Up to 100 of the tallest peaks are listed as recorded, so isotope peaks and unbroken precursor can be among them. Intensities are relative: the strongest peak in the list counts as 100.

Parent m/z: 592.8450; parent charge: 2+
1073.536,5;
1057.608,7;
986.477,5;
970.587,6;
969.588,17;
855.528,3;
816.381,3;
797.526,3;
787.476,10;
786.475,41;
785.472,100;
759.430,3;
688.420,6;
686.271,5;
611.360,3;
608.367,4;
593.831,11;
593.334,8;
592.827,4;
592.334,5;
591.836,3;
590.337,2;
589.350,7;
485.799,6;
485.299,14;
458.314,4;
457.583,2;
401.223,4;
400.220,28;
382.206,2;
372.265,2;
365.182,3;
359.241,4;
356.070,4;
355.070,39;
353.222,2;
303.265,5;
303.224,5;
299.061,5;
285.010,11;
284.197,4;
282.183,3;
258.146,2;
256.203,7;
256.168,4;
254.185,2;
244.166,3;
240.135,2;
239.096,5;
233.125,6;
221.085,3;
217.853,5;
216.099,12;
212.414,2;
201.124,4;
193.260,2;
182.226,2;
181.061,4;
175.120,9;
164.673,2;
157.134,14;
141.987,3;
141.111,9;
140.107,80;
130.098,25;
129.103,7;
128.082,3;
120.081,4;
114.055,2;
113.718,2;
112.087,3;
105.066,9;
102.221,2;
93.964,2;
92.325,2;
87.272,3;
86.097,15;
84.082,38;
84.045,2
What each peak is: 175.12: y1 | 359.24: y2 | 458.31: y3 | 589.35: y4 | 688.42: y5 | 785.47: y6 | 969.59: y7 | 485.30: y7++ | 216.10: b2 | 400.22: b3 | 382.21: b3-H2O | 240.14: b4-H2O++ | 611.36: internal PVMVK(prop) | 84.05: imm Q-NH3 | 112.09: imm R-NH3 | 401.22: b3 isotope | 485.80: y7++ isotope | 786.48: y6 isotope | 787.48: y6 2nd isotope | 970.59: y7 isotope
Top candidate: SQK(prop)PVMVK(prop)R
Probability: 90%
Chemical formula: C52H93N15O14S | Bonds covered: 7 of 8 | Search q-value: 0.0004 | Order not fixed by the main ion series: S1-Q2

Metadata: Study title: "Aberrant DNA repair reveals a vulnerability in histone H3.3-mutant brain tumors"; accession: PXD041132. The sample material stems from Homo sapiens. The sample: run type: blank. Enzymatic digestion was performed using trypsin. MS instrument: Q Exactive HF | fragmentation: HCD.